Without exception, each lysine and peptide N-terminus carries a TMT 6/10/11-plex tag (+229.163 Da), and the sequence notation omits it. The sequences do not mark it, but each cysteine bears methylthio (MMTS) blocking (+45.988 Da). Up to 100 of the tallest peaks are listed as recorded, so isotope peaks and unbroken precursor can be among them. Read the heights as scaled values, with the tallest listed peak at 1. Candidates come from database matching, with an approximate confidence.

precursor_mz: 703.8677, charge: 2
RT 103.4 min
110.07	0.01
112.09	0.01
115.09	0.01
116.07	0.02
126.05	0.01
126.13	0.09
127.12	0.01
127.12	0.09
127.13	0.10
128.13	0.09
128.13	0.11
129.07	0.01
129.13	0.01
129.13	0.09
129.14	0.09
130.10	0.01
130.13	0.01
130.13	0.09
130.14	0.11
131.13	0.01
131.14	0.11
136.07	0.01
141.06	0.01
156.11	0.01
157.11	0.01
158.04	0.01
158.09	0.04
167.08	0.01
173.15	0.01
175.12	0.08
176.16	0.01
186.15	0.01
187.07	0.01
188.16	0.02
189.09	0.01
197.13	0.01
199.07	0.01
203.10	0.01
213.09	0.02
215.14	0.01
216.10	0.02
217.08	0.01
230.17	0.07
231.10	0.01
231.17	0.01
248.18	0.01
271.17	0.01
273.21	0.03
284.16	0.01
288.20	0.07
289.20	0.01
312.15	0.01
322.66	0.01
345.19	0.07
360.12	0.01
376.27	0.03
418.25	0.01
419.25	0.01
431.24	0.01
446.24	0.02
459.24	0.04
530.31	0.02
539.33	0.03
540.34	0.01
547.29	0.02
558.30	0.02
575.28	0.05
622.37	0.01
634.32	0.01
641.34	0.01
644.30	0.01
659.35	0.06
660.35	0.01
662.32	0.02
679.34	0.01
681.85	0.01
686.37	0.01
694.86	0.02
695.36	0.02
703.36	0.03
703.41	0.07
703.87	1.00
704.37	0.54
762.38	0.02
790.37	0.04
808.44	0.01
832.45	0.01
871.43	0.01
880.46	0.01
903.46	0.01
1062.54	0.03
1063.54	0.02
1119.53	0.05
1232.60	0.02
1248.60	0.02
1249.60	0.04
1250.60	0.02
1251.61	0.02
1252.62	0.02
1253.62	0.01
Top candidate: DTESQLSELR
Assignment confidence: confident, 99%
PTMs: only the fixed ones | Theoretical neutral mass: 1405.7252 Da | Precursor error: -3.1 ppm | Intensity explained: 83% | Bonds covered: 8 of 9 | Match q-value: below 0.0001 | Protein: Golgin subfamily A member 4 (Golga4, Q5U4E6) | Precursor neutral mass: 1405.721 Da | Residues whose order the peaks leave open: S7-E8
Marked peaks: imm. R-NH3 112.09, reporter ion 126.13, reporter ion 127.12, reporter ion 127.12, reporter ion 127.13, reporter ion 128.13, reporter ion 128.13, reporter ion 129.13, reporter ion 129.13, reporter ion 129.14, reporter ion 130.13, reporter ion 130.13, reporter ion 130.14, reporter ion 131.13, reporter ion 131.14, y1-H2O 157.11, y1-NH3 158.09, y1 175.12, internal ES-CO 189.09, internal ES-H2O 199.07, internal TE-CO 203.10, internal TE-H2O 213.09, internal SQ 216.10, internal ES 217.08, intact tag 230.17, internal TE 231.10, intact tag M+1 231.17, y2-NH3 271.17, y2 288.20, y2 M+1 289.20, b1 345.19, a2 418.25, b2 446.24, a3 547.29, b3 575.28, a4 634.32, b4-H2O 644.30, b4 662.32, p-H2O++ 694.86, p-H2O++ M+1 695.36, p++ 703.87, p++ M+1 704.37, a5 762.38, b5 790.37, y7 832.45, b6 903.46, y9 1062.54, y9 M+1 1063.54, b8 1119.53

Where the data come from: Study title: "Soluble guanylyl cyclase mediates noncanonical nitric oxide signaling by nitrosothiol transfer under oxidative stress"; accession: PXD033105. Organisms in this study: Mus musculus and Rattus norvegicus. Enzyme: trypsin. Acquisition instrument: Q Exactive HF.